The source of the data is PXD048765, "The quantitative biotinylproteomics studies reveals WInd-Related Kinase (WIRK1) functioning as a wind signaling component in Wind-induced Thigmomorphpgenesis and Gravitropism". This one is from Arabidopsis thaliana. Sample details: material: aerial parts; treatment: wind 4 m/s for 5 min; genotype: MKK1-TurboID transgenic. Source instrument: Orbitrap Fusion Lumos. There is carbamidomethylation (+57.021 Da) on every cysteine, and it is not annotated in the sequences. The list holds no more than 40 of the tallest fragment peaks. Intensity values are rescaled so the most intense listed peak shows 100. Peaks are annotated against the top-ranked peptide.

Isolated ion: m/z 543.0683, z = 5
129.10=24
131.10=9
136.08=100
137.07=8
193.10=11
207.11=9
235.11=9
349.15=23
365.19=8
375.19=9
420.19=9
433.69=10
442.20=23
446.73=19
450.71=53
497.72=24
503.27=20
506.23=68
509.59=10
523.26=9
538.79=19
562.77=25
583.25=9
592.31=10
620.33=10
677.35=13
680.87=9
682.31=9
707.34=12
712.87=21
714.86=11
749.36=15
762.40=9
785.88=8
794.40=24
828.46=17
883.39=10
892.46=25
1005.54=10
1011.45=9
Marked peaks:
* 129.10 = y1-H2O
* 136.08 = imm. Y
* 207.11 = internal-YA-CO
* 235.11 = internal-YA
* 349.15 = internal-YAN
* 365.19 = y3
* 420.19 = internal-ANYA
* 433.69 = b8-NH3++
* 442.20 = b8++
* 446.73 = y8++
* 497.72 = b9-NH3++
* 503.27 = y9++
* 506.23 = b9++
* 538.79 = y10++
* 562.77 = b10++
* 583.25 = b5
* 592.31 = y5
* 620.33 = y11++
* 677.35 = y12++
* 680.87 = y13-CH4SO++
* 682.31 = b6
* 707.34 = y6
* 712.87 = y13++
* 762.40 = y14-CH4SO++
* 785.88 = y14-NH3++
* 794.40 = y14++
* 828.46 = y8-CH4SO
* 883.39 = b8
* 892.46 = y8
* 1005.54 = y9
* 1011.45 = b9
Hits:
1. KDHSDVSNQLYANYAIGKDVQAM[+15.9949]K: confident
Elemental formula: C116H183N33O40S | Precursor error: +1.1 ppm | Explained intensity: 81% | Bonds covered: 14 of 23